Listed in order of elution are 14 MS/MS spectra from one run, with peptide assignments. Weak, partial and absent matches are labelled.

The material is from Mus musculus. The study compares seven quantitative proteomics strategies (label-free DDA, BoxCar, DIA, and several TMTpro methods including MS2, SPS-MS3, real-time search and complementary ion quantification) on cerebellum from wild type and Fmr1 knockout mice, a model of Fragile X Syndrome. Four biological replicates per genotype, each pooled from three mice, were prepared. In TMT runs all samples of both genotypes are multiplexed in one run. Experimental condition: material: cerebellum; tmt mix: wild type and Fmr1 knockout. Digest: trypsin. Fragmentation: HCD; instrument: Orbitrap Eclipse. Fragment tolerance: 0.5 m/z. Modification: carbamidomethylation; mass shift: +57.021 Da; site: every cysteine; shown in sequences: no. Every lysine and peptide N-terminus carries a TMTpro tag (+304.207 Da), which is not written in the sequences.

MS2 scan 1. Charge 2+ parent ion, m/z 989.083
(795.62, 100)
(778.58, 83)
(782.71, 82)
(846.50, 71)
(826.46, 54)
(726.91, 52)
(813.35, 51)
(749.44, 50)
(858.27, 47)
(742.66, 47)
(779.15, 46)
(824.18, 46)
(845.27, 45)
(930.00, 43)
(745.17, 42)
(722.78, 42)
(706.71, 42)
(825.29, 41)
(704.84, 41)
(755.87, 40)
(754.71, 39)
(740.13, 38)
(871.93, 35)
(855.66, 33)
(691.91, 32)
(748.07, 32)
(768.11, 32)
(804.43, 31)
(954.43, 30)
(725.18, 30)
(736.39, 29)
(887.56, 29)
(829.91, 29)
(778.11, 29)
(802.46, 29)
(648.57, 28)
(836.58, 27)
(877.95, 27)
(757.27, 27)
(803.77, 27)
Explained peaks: -
Leading candidate: no confident match
Precursor neutral mass: 1976.151 Da

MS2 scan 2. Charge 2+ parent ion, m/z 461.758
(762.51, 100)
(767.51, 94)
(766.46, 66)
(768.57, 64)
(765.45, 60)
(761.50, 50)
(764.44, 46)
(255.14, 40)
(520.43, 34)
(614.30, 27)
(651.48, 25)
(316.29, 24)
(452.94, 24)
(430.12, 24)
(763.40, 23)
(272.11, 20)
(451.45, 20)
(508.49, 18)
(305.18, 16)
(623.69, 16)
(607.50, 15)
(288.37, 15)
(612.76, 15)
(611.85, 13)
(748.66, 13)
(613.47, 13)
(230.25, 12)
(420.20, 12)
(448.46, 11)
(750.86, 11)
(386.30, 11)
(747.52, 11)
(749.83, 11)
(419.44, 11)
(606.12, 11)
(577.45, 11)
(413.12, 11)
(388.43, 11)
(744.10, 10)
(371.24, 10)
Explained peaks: -
Leading candidate: unknown
Precursor neutral mass: 921.501 Da

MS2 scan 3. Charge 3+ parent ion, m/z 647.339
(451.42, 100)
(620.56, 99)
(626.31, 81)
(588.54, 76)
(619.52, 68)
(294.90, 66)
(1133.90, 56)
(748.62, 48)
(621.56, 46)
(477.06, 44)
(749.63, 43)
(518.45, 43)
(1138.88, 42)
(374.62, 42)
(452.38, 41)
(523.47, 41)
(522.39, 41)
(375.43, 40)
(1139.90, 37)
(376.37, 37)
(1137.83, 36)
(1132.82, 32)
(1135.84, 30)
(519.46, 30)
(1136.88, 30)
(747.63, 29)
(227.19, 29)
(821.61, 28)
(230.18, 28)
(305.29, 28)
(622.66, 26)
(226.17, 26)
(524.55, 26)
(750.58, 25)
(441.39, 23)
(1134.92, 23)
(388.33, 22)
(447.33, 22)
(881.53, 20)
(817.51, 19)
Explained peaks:
451.42 → y_1
226.17 → y_1^2+
588.54 → y_2
294.90 → y_2^2+
881.53 → b_5
441.39 → b_5^2+
477.06 → b_6^2+
620.56 → b_9^2+
Leading candidate: M[+15.9949]EDGQAAESLHK (confidence 0.90)
Mods: oxidation on M1
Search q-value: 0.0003
Precursor neutral mass: 1938.995 Da

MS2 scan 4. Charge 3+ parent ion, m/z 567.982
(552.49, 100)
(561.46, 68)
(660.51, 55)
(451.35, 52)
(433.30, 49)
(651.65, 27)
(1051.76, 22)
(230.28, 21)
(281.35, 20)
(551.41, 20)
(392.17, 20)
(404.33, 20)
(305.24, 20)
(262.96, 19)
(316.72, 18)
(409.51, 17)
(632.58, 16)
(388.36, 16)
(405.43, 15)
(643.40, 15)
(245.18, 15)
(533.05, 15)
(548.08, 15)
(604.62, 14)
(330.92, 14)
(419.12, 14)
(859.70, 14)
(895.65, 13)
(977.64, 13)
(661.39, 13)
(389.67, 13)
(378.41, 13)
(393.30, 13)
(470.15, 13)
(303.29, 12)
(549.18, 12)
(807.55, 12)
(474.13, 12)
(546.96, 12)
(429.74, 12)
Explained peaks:
451.35 → y_1
552.49 → y_2
651.65 → y_3
895.65 → y_5
433.30 → b_1
561.46 → b_2
660.51 → b_3
807.55 → b_4
404.33 → b_4^2+
1051.76 → b_6
643.40 → b_3-NH3
632.58 → a_3
661.39 → b_3 M+1
Leading candidate: QQVM[+15.9949]DEVTK (confidence 0.90)
Mods: oxidation on M4
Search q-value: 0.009
Precursor neutral mass: 1700.924 Da

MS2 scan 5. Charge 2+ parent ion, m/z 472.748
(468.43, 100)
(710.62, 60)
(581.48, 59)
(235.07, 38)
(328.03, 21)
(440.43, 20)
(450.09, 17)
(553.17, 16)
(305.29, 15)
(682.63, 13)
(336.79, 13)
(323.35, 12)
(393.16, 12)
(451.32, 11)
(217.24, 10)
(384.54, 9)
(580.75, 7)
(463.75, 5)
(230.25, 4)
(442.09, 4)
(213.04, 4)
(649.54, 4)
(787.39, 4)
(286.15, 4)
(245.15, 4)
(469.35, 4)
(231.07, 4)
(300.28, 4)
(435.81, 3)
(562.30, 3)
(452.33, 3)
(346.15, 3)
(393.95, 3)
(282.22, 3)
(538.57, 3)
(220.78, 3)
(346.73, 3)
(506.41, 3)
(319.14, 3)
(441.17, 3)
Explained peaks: -
Leading candidate: unassigned
Precursor neutral mass: 943.481 Da

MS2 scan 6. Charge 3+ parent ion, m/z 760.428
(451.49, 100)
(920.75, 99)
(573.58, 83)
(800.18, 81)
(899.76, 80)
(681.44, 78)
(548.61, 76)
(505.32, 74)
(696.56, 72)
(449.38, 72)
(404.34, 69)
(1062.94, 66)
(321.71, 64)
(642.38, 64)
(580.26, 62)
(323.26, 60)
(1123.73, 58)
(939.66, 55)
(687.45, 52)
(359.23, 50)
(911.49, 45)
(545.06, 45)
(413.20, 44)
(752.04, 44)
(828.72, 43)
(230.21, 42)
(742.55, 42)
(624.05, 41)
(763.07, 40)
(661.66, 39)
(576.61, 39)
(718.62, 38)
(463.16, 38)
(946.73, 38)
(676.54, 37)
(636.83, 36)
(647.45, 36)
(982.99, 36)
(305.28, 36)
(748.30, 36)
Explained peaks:
451.49 → y_1
548.61 → y_2
920.75 → y_6
505.32 → b_2
642.38 → b_3
545.06 → b_6^2+
573.58 → b_7^2+
Leading candidate: SLHPWYGITPTSSPK (confidence 0.55)
Precursor neutral mass: 2278.262 Da

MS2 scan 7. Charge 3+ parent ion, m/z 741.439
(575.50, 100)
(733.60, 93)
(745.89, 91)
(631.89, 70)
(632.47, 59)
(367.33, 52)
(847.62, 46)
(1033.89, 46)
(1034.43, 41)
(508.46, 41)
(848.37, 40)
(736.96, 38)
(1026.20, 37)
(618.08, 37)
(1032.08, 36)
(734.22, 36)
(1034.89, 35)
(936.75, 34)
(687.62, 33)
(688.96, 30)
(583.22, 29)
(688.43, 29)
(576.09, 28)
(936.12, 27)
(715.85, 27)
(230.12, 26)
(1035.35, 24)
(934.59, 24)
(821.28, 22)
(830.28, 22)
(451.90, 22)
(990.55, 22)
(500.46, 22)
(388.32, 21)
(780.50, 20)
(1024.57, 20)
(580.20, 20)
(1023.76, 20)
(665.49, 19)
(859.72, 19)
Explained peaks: -
Leading candidate: none found
Precursor neutral mass: 2221.295 Da

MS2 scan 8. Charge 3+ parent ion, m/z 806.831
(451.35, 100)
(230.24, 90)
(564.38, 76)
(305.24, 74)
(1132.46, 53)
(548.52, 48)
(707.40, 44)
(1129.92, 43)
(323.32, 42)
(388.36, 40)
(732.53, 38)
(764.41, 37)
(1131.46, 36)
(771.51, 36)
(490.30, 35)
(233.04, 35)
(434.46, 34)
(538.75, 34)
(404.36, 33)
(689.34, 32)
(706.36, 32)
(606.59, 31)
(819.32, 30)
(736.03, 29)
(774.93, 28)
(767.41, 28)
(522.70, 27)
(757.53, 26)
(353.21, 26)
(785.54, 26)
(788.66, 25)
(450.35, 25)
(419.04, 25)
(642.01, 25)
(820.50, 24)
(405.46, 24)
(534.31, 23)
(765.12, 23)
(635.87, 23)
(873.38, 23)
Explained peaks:
451.35 → y_1
564.38 → y_2
764.41 → y_4
490.30 → b_3^2+
538.75 → b_4^2+
736.03 → b_8^2+
771.51 → b_9^2+
Leading candidate: ELKPYGSSAISILK (confidence 0.99)
Mods: only the fixed ones
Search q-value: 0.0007
Precursor neutral mass: 2417.471 Da

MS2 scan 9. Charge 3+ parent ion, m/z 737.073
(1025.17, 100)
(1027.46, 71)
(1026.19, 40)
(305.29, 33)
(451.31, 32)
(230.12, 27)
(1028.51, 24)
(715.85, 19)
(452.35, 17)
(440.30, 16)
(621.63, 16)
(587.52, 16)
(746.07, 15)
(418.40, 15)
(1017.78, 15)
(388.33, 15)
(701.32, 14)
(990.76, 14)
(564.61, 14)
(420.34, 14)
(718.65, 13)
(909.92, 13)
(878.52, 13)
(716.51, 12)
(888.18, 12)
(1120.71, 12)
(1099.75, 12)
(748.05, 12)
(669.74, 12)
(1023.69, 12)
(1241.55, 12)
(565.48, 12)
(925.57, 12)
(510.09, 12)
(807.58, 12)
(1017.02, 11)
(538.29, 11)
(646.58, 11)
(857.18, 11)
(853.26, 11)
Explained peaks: -
Leading candidate: unidentified
Precursor neutral mass: 2208.197 Da

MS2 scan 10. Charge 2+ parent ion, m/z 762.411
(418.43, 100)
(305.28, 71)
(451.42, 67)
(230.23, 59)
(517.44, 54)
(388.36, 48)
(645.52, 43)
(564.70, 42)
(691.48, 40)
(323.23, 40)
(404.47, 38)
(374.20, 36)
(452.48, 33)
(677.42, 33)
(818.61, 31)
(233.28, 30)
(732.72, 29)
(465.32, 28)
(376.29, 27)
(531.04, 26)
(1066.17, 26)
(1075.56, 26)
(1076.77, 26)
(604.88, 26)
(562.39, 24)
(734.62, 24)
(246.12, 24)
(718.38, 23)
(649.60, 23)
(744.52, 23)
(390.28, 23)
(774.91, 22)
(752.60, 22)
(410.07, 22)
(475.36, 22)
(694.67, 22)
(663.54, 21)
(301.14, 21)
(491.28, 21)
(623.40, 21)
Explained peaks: -
Leading candidate: no peptide assigned
Precursor neutral mass: 1522.807 Da

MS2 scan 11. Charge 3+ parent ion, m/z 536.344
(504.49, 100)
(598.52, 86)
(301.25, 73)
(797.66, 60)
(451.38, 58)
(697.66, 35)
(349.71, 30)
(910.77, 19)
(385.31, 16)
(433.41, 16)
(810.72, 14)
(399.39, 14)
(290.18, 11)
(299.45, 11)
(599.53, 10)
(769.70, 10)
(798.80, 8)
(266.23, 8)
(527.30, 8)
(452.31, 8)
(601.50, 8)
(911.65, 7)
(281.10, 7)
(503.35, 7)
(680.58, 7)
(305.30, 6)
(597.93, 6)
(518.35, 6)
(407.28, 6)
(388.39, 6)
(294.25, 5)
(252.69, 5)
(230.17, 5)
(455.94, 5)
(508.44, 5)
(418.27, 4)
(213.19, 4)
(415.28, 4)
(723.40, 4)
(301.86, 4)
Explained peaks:
451.38 → y_1
598.52 → y_2
697.66 → y_3
349.71 → y_3^2+
910.77 → b_5
455.94 → b_5^2+
433.41 → y_1-H2O
680.58 → y_3-NH3
452.31 → y_1 M+1
599.53 → y_2 M+1
911.65 → b_5 M+1
Leading candidate: LLELHVFK (confidence 0.25); or LLEHLVFK (confidence 0.05)
Precursor neutral mass: 1606.010 Da

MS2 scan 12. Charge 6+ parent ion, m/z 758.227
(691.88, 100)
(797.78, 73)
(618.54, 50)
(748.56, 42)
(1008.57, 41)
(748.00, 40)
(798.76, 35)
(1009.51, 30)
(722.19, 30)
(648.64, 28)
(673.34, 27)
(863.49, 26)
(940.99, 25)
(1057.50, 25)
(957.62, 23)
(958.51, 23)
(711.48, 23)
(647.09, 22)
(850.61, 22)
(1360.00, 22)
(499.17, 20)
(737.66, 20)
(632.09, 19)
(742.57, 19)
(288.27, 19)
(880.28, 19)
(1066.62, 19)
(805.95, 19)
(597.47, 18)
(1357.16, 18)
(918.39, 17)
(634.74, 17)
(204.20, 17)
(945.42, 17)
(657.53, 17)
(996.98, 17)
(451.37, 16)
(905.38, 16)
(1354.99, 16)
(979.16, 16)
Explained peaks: -
Leading candidate: unidentified
Precursor neutral mass: 4543.318 Da

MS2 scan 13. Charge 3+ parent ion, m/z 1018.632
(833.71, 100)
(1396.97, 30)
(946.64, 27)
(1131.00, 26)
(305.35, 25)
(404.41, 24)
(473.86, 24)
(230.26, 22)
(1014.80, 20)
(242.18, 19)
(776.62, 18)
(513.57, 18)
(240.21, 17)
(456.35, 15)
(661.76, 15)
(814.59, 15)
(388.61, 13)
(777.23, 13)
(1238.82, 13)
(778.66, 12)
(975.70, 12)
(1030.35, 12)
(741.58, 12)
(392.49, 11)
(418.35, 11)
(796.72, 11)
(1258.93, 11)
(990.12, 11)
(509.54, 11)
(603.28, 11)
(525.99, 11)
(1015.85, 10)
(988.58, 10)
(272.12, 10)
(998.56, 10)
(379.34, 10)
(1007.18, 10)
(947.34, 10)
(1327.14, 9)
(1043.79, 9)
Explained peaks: -
Leading candidate: unknown
Precursor neutral mass: 3052.874 Da

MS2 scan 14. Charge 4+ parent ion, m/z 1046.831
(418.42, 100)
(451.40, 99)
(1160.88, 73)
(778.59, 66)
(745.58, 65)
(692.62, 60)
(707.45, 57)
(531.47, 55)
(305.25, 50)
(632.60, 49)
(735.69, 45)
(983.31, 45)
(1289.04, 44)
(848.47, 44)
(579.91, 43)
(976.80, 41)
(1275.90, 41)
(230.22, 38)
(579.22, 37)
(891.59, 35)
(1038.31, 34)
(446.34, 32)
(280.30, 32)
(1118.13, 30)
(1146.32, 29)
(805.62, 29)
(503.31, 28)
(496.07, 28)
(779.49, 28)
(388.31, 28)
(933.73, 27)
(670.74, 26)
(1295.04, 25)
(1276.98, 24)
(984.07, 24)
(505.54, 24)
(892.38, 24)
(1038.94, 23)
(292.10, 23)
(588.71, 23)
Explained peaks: -
Leading candidate: unknown
Precursor neutral mass: 4183.295 Da